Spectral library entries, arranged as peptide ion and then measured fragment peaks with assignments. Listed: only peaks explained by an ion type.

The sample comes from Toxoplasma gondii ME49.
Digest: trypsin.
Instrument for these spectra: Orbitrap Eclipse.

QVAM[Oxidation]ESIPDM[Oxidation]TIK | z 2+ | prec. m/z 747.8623
(147.113,0.06) y1|(200.139,0.39) a2|(210.123,0.08) b2-H2O|
(211.107,0.04) b2-NH3|(219.079,0.07) int. AM[Oxidation]|(228.134,0.16) b2|
(277.085,0.07) int. M[Oxidation]E|(281.163,0.06) b3-H2O|(282.145,0.10) b3-NH3|
(299.171,0.11) b3|(348.122,0.10) int. AM[Oxidation]E|(360.122,0.07) int. PDM[Oxidation]|
(361.245,0.05) y3|(364.116,0.04) int. M[Oxidation]ES|(429.181,0.22) b4-NH3|
(444.282,0.04) y4-CH4SO|(461.171,0.06) int. PDM[Oxidation]T|(508.282,0.09) y4|
(557.241,0.04) b5-H2O|(558.222,0.08) b5-NH3|(574.254,0.04) int. PDM[Oxidation]TI|
(656.362,0.36) y6-CH4SO|(720.360,1.00) y6|(738.858,0.41) precursor-H2O²⁺|
(739.347,0.11) precursor-NH3²⁺|(757.356,0.09) b7-H2O|(769.445,0.07) y7-CH4SO|
(833.445,0.15) y7|(856.475,0.12) y8-CH4SO|(920.477,0.28) y8|
(969.430,0.05) b9-H2O|(985.521,0.12) y9-CH4SO|(1031.507,0.05) y9-H2O|
(1049.516,0.26) y9|(1132.551,0.11) y10-CH4SO|(1196.555,0.11) y10|
(1203.594,0.30) y11-CH4SO|(1267.593,0.27) y11
Certainty: very strong